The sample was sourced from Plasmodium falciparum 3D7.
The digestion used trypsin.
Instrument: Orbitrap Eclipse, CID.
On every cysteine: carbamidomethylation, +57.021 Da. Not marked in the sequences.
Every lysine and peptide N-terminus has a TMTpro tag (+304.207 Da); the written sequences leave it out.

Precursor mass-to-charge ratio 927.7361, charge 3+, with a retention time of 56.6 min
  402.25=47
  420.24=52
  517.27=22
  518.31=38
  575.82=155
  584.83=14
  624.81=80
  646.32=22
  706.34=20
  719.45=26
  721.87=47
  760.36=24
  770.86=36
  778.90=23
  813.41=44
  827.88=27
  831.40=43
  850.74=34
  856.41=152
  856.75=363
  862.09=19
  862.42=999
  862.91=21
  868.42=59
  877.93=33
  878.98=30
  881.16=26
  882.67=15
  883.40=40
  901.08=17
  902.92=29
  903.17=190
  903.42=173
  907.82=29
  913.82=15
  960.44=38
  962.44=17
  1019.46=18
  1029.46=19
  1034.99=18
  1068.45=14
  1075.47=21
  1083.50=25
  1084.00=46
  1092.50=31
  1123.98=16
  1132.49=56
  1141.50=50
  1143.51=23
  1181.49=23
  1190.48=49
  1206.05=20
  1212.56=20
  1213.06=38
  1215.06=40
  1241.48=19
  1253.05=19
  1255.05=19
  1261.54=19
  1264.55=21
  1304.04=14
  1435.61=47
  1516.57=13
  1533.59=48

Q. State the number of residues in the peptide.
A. Length: 17 residues.

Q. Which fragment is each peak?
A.
y3	402.25
y4	517.27
y5	646.32
y6	760.36
y7	831.40
y8	960.44
y10	1241.48
y12	1533.59
y16²⁺	1181.49
b1	420.24
b5²⁺	624.81
b6²⁺	706.34
b7²⁺	770.86
b8²⁺	827.88
b12²⁺	1068.45
b14²⁺	1190.48
b16²⁺	1304.04
y9-H3PO4	1029.46
y10-H3PO4	1143.51
y12-H3PO4	1435.61
y12-NH3	1516.57
y15-H3PO4²⁺	1075.47
y16-H3PO4²⁺	1132.49
b4-H3PO4²⁺	518.31
b5-H3PO4²⁺	575.82
b7-H3PO4²⁺	721.87
b8-H3PO4²⁺	778.90
b11-H3PO4²⁺	962.44
b12-H3PO4²⁺	1019.46
b14-H3PO4²⁺	1141.50
b16-H3PO4²⁺	1255.05

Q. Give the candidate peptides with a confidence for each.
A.
* DNKS[Phospho]DYENS[Phospho]EANEDNIR: very strong

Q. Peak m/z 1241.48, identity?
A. The signal at m/z 1241.48 corresponds to y10, namely the last 10 residues (NSEANEDNIR), charge 1+.

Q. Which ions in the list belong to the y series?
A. y3, y4, y5, y6, y7, y8, y10, y12 and y16.

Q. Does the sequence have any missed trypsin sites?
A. Uncut after K3; total 1.